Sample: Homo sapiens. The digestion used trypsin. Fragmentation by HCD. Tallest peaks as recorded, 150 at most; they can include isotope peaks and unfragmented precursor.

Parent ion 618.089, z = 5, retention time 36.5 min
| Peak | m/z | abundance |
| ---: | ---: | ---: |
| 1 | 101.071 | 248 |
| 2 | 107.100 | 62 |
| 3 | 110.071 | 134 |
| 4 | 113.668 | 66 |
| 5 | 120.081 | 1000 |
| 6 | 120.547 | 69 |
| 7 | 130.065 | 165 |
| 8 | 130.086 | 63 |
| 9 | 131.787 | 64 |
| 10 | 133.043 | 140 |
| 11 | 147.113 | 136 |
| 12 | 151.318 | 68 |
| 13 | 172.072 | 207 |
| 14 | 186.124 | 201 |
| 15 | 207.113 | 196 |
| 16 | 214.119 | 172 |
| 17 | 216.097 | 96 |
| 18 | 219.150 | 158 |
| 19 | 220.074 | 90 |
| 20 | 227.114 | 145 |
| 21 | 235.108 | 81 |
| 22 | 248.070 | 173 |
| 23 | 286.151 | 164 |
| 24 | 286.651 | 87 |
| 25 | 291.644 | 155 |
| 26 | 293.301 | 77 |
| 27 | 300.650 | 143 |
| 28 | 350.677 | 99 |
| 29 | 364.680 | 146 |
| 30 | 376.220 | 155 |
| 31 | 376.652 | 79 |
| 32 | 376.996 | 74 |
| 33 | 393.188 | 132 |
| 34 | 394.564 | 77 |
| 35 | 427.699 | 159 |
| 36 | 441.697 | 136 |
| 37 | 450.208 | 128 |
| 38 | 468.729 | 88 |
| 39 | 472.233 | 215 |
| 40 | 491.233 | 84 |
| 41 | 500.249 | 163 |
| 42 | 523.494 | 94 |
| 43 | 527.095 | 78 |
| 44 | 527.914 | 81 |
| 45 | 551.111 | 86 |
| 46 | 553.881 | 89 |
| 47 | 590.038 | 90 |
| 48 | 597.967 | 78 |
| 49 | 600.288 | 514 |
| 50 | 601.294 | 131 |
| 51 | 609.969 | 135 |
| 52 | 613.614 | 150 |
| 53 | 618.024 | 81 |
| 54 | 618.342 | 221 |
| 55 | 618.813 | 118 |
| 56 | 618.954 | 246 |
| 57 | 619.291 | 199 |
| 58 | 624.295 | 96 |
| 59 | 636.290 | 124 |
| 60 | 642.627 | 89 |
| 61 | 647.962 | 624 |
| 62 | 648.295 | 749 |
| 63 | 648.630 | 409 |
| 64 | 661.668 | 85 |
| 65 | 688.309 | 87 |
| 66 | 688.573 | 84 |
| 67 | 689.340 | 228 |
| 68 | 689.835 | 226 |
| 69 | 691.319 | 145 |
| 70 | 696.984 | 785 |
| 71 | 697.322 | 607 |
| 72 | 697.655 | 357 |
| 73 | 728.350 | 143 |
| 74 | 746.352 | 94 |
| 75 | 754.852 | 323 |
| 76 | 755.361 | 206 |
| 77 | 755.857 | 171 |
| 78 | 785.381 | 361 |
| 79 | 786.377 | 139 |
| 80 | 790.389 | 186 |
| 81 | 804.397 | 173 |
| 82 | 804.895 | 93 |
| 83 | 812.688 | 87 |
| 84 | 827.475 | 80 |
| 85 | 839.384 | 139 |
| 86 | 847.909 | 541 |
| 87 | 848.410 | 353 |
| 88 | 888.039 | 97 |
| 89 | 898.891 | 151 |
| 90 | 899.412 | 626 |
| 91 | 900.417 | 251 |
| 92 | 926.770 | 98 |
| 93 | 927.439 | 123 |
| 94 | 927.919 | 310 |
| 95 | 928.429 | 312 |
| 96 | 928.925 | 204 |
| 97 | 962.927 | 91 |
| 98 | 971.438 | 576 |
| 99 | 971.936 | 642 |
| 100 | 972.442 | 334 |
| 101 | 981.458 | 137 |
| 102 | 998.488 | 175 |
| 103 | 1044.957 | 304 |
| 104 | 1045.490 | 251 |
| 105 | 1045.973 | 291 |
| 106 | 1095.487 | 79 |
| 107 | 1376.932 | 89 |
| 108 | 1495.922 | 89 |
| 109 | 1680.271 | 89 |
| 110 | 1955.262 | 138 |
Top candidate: (ac)-SRWQQGNVFSC(cam)SVMHEALHNHYTQK, 0.99
PTMs: acetylation on the N-terminus and carbamidomethylation on C11; Formula: C133H196N42O40S2; Theoretical neutral mass: 3085.4035 Da; Cleavages seen: 17 of 24
Assignments: 101.071 is immonium Q; 110.071 is immonium H; 120.081 is immonium F; 130.086 is y1-NH3; 133.043 is immonium C(cam); 147.113 is y1; 172.072 is int GN; 186.124 is int NV-CO; 207.113 is int FS-CO; 214.119 is int NV; 220.074 is int SC(cam)-CO; 235.108 is int FS; 248.070 is int SC(cam); 286.151 is b2; 291.644 is b4-H2O²⁺; 300.650 is b4²⁺; 364.680 is b5²⁺; 376.220 is y3; 393.188 is b6²⁺; 441.697 is b7-NH3²⁺; 450.208 is b7²⁺; 472.233 is b3; 491.233 is b8-NH3²⁺; 600.288 is b4; 601.294 is b4 13C; 647.962 is y16³⁺; 648.295 is y16³⁺ 13C; 648.630 is y16³⁺ 13C2; 688.309 is b11-NH3²⁺; 689.340 is y11²⁺; 689.835 is y11²⁺ 13C; 696.984 is y17³⁺; 697.322 is y17³⁺ 13C; 697.655 is y17³⁺ 13C2; 728.350 is b5; 746.352 is y12-NH3²⁺; 754.852 is y12²⁺; 785.381 is b6; 786.377 is b6 13C; 790.389 is y6; 804.397 is y13²⁺; 804.895 is y13²⁺ 13C; 839.384 is y14-NH3²⁺; 847.909 is y14²⁺; 848.410 is y14²⁺ 13C; 899.412 is b7; 900.417 is b7 13C; 927.439 is y7; 927.919 is y15²⁺; 928.429 is y15²⁺ 13C; 928.925 is y15²⁺ 13C2; 962.927 is y16-NH3²⁺; 971.438 is y16²⁺; 971.936 is y16²⁺ 13C; 972.442 is y16²⁺ 13C2; 981.458 is b8-NH3; 998.488 is b8; 1044.957 is y17²⁺